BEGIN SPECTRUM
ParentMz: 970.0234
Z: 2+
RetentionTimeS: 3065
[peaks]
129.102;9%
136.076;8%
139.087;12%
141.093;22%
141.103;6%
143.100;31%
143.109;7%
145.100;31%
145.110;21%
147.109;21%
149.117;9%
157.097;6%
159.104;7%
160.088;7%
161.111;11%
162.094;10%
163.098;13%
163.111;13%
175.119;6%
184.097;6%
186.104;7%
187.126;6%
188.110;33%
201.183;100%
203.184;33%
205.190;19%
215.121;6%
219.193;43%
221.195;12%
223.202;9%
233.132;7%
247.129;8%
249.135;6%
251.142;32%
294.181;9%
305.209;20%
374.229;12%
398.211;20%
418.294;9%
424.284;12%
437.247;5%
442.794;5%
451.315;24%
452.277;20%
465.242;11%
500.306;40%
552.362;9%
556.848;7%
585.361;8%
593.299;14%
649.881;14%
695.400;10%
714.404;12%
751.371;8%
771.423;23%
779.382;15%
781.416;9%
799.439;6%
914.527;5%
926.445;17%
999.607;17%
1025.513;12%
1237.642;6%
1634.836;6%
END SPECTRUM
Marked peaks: imm Y 136.08, intact tag 305.21, a1 437.25, y1 451.32, b1 465.24, y2 552.36, b2 593.30, b3 779.38, y5 914.53, b4 926.45, b5 1025.51
Plausible peptides:
#1 (+304.21)-C(+57.02)QWFVYQATK(+304.21) - 90%
Mods: an iTRAQ 8-plex tag on the N-terminus, carbamidomethylation on C1 and an iTRAQ 8-plex tag on K10
Elemental formula: C76[13C]14H135N21[15N]2O22S
Matched intensity: 15%
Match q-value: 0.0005
Protein: Mast cell carboxypeptidase A (CPA3, P15088)
Taxon: Homo sapiens
Observed mass: 1938.032 Da

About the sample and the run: In terms of species, the sample is from Homo sapiens. The sample: material: uterosacral ligament connective tissue. The proteins were cleaved with trypsin. Note that the instrument was Q Exactive.